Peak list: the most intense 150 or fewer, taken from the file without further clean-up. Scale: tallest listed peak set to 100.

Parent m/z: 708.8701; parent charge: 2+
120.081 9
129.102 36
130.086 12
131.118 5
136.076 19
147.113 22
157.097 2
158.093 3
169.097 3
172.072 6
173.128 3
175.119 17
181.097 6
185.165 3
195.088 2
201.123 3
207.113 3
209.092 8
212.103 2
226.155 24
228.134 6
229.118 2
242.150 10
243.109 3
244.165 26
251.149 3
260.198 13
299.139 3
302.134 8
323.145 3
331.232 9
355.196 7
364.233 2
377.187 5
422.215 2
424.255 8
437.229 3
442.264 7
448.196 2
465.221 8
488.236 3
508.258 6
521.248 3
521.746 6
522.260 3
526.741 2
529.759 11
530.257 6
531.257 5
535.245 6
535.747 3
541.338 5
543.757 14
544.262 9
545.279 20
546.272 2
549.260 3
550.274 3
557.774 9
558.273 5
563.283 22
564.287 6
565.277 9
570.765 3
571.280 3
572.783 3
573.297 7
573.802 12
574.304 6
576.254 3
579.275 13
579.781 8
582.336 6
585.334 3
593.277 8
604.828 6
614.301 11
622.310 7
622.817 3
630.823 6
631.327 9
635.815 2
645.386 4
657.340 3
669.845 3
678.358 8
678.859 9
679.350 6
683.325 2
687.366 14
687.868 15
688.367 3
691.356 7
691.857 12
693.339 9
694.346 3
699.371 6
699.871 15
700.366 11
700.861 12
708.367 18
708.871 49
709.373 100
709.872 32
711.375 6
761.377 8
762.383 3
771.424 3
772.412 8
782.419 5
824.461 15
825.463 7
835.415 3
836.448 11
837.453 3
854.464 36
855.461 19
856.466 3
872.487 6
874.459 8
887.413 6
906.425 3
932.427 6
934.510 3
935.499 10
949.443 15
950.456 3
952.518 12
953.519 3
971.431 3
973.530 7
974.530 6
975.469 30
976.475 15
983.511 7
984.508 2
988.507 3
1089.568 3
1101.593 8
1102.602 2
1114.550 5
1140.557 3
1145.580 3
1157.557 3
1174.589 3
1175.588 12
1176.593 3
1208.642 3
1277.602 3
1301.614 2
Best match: (carb)-LNGHQLENHALK (99%)
Modified residues: carbamylation on the N-terminus
Molecular formula: C60H97N21O19
Matched intensity: 30%
Cleavages seen: 11 of 11
Observed mass: 1415.726 Da
Residues whose order the peaks leave open: none
Matched peaks:
129.102,a1+
130.086,y1-NH3+
147.113,y1+
157.097,b1+
260.198,y2+
323.145,internal GHQ
331.232,y3+
448.196,b4-NH3+
465.221,b4+
535.245,b9-NH3++
535.747,b9-NH3++ M+1
543.757,b9++
544.262,b9++ M+1
570.765,b10-NH3++
573.802,y10++
574.304,y10++ M+1
576.254,b5-NH3+
579.275,b10++
579.781,b10++ M+1
582.336,y5+
593.277,b5+
622.310,y11-NH3++
622.817,y11-NH3++ M+1
630.823,y11++
631.327,y11++ M+1
635.815,b11++
699.871,parent-H2O++
700.366,parent-H2O++ M+1
708.871,parent++
711.375,y6+
824.461,y7+
825.463,y7+ M+1
835.415,b7+
932.427,b8-NH3+
934.510,y8-H2O+
935.499,y8-NH3+
949.443,b8+
952.518,y8+
953.519,y8+ M+1
1089.568,y9+
1157.557,b10+

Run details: Derived from Homo sapiens. Conditions of this sample: run type: fraction series; strain: HEK293; material: cells; dose: 250 µg peptide; fraction: 05. The protease here was trypsin. These are HCD spectra.